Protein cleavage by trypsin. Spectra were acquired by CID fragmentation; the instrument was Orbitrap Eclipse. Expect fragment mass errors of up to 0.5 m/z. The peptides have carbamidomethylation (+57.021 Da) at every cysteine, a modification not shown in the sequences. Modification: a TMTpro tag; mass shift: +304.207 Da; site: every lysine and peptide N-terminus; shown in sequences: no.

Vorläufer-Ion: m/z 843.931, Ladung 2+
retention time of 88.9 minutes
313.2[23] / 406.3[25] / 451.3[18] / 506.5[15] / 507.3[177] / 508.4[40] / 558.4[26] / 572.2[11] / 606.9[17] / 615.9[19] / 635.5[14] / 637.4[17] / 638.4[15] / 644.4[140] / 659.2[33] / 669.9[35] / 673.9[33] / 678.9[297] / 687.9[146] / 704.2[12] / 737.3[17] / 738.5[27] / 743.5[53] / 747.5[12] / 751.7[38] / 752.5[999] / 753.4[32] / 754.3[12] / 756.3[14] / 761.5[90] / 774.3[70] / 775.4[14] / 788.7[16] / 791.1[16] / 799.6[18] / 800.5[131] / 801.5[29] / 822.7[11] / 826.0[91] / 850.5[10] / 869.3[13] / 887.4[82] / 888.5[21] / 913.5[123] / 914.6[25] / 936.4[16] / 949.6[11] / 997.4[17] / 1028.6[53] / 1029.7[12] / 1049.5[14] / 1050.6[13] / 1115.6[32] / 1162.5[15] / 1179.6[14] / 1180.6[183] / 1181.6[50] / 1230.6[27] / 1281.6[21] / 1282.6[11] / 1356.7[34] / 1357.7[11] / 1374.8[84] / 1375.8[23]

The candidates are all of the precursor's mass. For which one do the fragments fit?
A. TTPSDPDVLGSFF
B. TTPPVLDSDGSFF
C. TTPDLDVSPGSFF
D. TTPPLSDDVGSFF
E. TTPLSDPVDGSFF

TTPPVLDSDGSFF, candidate B.

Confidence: near certain
Identified fragments: [(313.2, "y2"), (406.3, "b1"), (507.3, "b2"), (508.4, "b2 M+1"), (572.2, "y5"), (659.2, "y6"), (774.3, "y7"), (775.4, "y7 M+1"), (800.5, "b5"), (801.5, "b5 M+1"), (887.4, "y8"), (888.5, "y8 M+1"), (913.5, "b6"), (914.6, "b6 M+1"), (1028.6, "b7"), (1029.7, "b7 M+1"), (1115.6, "b8"), (1180.6, "y11"), (1181.6, "y11 M+1"), (1230.6, "b9"), (1281.6, "y12"), (1282.6, "y12 M+1"), (1356.7, "b11-H2O"), (1357.7, "b11-H2O M+1"), (1374.8, "b11"), (1375.8, "b11 M+1")]